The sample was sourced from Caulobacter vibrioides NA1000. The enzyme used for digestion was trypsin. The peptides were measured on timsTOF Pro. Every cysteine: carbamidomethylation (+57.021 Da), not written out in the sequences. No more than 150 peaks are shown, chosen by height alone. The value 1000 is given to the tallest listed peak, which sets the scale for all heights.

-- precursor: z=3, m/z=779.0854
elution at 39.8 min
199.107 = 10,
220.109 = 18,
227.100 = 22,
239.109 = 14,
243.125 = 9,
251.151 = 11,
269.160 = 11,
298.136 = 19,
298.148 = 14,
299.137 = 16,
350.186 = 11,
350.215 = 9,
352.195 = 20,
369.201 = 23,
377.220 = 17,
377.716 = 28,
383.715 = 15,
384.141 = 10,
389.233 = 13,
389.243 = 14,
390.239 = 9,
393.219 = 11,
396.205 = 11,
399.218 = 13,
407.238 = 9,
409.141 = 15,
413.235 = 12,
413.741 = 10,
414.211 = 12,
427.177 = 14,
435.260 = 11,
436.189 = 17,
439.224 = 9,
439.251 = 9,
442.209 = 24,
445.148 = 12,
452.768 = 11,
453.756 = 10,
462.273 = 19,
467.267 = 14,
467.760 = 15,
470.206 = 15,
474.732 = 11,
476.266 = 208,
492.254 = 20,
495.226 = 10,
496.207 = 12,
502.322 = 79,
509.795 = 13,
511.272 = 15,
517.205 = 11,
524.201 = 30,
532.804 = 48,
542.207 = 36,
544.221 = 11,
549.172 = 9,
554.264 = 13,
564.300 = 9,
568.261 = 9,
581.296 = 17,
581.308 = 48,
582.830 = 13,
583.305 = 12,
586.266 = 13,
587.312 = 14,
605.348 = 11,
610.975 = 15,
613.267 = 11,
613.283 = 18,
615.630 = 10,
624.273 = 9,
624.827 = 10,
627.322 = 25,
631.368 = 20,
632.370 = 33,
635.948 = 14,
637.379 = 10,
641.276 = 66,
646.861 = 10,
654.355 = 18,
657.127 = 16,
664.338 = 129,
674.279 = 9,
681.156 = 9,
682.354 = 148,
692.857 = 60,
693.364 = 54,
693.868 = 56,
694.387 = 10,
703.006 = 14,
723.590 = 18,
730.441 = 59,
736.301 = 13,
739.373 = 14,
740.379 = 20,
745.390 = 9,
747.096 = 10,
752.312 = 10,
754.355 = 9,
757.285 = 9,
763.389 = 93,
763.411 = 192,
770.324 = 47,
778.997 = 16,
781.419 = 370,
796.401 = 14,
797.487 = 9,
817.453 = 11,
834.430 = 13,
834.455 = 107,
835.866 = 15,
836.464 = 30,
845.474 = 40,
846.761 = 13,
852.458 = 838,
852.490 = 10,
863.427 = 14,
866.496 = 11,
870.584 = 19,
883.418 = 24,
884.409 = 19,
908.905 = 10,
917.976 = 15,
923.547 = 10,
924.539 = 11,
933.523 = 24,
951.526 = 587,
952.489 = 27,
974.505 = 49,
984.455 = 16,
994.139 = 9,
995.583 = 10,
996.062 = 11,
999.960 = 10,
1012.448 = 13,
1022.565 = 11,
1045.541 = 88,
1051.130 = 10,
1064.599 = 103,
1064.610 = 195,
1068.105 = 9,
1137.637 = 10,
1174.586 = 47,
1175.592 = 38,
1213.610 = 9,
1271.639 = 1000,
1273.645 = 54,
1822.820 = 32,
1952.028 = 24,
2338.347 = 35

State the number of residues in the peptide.
Residue count: 22.

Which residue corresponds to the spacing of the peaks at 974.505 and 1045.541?
Gap 71.036: alanine (A), residue mass 71.037.

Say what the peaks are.
  1271.639 y11
  852.458 b9
  951.526 b10
  781.419 b8
  476.266 b10^2
  1064.610 b11
  763.411 b8-H2O
  682.354 b7
  664.338 b7-H2O
  834.455 b9-H2O
  1045.541 y9
  502.322 y4
  641.276 internal-PEAEDV
  692.857 y12^2
  730.441 y6
  693.868 y12^2 13C2
  693.364 y12^2 13C
  974.505 y8
  532.804 b11^2
  581.308 b6
  1174.586 y10
  1175.592 y10 13C
  542.207 internal-PEAED
  627.322 y11-H2O^2
  933.523 b10-H2O
  492.254 b5-H2O
  631.368 y5
  352.195 b3
  654.355 a7
  467.267 b10-H2O^2
  389.243 y3
  251.151 b2
  439.224 b4

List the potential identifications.
IHTSAATVAVLPEAEDVEIEIK
Conf.: 0.99
Other contenders: -

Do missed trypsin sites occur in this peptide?
No site was missed.